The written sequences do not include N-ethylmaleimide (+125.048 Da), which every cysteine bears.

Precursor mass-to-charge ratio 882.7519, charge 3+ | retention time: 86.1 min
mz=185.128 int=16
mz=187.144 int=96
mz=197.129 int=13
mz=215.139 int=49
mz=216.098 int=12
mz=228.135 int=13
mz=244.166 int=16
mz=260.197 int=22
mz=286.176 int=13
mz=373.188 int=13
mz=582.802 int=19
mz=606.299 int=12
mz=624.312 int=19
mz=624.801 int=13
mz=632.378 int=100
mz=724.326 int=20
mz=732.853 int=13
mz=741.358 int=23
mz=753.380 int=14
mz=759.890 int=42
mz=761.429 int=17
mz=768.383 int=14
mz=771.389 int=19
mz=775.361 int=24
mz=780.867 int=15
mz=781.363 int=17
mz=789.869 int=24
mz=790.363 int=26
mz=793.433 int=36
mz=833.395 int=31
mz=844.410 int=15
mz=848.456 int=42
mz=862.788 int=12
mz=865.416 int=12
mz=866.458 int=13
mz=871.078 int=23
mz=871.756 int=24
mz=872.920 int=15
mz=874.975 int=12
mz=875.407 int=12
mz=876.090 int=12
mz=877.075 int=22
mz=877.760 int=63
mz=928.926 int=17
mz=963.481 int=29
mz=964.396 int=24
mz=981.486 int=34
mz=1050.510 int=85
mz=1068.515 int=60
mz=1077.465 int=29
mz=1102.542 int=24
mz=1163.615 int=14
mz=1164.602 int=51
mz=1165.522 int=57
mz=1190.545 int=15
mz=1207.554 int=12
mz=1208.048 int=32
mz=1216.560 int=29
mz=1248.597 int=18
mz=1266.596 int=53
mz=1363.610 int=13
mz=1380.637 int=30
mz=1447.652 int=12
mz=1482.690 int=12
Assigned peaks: 260.20 is y2, 632.38 is y5, 761.43 is y6, 848.46 is y7, 963.48 is y8, 1050.51 is y9, 789.87 is y14^2, 1216.56 is y22^2, 215.14 is b2, 286.18 is b3, 624.31 is b6, 981.49 is b9, 1068.52 is b10, 741.36 is b14^2, 780.87 is y14-H2O^2, 781.36 is y14-NH3^2, 1207.55 is y22-H2O^2, 1208.05 is y22-NH3^2, 197.13 is b2-H2O, 606.30 is b6-H2O, 1248.60 is b12-H2O, 624.80 is b12-H2O^2, 790.36 is b15-NH3^2, 187.14 is a2, 877.08 is prec-NH3^3, 185.13 is internal LA, 216.10 is internal TN, 373.19 is internal PFQ
Potential peptides:
  TLANSHPLM[Oxidation]SPTNTDSDSEPFQLK - very strong
Elemental formula: C112H176N30O42S
Explained intensity: 51%
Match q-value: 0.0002
Neutral mass: 2645.234 Da
Residues the ladder does not order: T1-L2, N4-H6, P7-M9, P11-T14, P20-Q22, L23-K24

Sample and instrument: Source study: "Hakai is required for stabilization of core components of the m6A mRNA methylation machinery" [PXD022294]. Sample source (organism): Drosophila melanogaster. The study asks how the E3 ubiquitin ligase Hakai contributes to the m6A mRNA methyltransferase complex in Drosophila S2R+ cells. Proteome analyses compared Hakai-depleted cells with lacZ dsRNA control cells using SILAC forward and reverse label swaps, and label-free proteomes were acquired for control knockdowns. Sample conditions: strain: S2R+; material: cells; silac mix: Hakai knockdown (heavy) vs lacZ control knockdown (light), forward. The sample was digested using trypsin. Instrument = Q Exactive Plus; fragmentation = HCD.